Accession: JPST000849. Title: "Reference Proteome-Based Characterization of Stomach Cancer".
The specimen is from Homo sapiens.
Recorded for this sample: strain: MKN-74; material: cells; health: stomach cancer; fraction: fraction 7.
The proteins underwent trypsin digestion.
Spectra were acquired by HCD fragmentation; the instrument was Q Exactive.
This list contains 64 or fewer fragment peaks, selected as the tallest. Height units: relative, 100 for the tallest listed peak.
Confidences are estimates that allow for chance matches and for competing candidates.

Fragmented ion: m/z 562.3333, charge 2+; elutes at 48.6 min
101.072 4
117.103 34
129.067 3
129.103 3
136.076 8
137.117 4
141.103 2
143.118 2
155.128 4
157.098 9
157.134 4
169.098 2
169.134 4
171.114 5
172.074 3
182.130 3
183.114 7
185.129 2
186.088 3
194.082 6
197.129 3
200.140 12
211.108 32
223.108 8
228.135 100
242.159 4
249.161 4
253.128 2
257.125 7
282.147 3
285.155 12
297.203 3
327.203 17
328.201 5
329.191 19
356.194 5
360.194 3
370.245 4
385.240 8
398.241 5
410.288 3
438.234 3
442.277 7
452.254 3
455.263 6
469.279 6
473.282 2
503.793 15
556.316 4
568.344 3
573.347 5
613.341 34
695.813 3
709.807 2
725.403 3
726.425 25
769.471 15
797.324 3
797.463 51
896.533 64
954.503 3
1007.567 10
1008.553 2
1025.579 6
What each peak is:
155.128 y1
242.159 y2
329.191 y3
442.277 y4
556.316 y5
613.341 y6
726.425 y7
797.463 y8
896.533 y9
228.135 b2
327.203 b3
398.241 b4
568.344 b6
137.117 y1-H2O
1007.567 y10-NH3
503.793 y10-H2O++
211.108 b2-NH3
200.140 a2
370.245 a4
143.118 internal-VA-CO
157.134 internal-AL-CO
171.114 internal-VA
172.074 internal-GN
185.129 internal-AL
285.155 internal-LGN
356.194 internal-ALGN
101.072 imm. Q
Best candidate: VQVALGNISSK[Label:13C(6)15N(2)] (confidence 0.99)
Chemical formula: C42[13C]6H86N12[15N]2O16 | Monoisotopic mass: 1122.6488 Da | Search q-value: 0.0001 | Observed mass: 1122.652 Da | Residues the ladder does not order: V1-Q2